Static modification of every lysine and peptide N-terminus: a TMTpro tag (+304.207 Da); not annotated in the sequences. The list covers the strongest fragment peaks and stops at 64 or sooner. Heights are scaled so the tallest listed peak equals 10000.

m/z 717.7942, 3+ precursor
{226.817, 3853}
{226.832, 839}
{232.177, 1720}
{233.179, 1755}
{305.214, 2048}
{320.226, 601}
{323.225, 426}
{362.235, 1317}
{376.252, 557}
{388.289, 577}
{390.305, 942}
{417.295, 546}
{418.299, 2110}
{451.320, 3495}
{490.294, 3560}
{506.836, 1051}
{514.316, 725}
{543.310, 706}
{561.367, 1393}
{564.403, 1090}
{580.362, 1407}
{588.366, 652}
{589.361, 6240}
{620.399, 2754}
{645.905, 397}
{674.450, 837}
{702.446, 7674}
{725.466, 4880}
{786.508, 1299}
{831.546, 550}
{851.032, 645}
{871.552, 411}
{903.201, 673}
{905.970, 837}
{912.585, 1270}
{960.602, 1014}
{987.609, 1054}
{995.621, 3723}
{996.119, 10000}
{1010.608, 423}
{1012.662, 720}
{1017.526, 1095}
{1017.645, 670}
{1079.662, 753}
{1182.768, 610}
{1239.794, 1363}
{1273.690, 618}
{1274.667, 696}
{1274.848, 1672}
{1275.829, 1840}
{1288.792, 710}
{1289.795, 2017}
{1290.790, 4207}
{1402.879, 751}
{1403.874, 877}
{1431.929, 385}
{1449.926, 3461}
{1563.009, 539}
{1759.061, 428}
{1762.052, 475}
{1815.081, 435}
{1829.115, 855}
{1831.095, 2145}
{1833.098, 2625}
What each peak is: 451.320 = y1, 580.362 = y2, 1012.662 = y3, 506.836 = y3^2+, 1182.768 = y5, 1239.794 = y6, 620.399 = y6^2+, 1449.926 = y8, 725.466 = y8^2+, 1563.009 = y9, 831.546 = y10^2+, 362.235 = b1, 490.294 = b2, 589.361 = b3, 702.446 = b4, 912.585 = b6, 786.508 = b10^2+, 851.032 = b11^2+, 561.367 = a3, 674.450 = a4, 305.214 = whole tag
Possible peptides: {"GQVLPIGGLKEK": "very strong"}
Mass error: -0.0 ppm
Explained intensity: 44%
Bonds covered: 9 of 11
Precursor neutral mass: 2150.361 Da
Residues the ladder does not order: P5-I6, G8-L9

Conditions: Digestion protease: trypsin. The spectra were recorded on Orbitrap Fusion Lumos.